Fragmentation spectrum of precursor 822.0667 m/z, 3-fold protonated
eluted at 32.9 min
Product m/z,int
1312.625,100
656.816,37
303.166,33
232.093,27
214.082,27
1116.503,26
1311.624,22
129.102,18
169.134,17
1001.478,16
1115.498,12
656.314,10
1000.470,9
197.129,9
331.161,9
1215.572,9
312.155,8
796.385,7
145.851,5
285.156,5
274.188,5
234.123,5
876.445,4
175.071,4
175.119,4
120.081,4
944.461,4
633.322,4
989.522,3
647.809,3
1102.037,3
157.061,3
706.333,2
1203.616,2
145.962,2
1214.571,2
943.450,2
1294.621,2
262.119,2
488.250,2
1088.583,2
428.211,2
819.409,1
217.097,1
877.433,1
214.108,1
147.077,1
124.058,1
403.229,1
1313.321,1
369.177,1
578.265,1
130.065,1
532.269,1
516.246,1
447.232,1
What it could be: {"NFSDNQLQEGKN[+0.9840]VIGLQMGTNR": "fairly high, 85%", "another sequence or form": "very low, 15%"}
Monoisotopic mass: 2463.1812 Da; Precursor error: -1.2 ppm; Cleavages seen: 10 of 21; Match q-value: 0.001; Residues whose order the peaks leave open: N1-F2, S3-K11, G19-N21
Interpreted peaks: {"1000.470": "b18-18^2+", "234.123": "a2", "876.445": "y8", "175.119": "y1", "120.081": "Imm-F", "989.522": "y9", "1102.037": "y20^2+", "706.333": "y6", "1203.616": "y11", "262.119": "b2", "1088.583": "y10", "819.409": "y7", "578.265": "y5", "447.232": "y4"}

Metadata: Sample organism: Homo sapiens. The study describes a substrate-bound membranous 'footprint of death' (FOOD) left by retracting apoptotic cells, which vesicularises into large extracellular vesicles. Label-free proteomics compared proteins in FOOD enriched in situ from A431 cells after apoptosis induction with proteins in apoptotic cells. Each sample was separated by gel electrophoresis into 10 bands analysed separately. The digesting enzyme was trypsin. Fragmentation was carried out by HCD, with Orbitrap Eclipse as the instrument.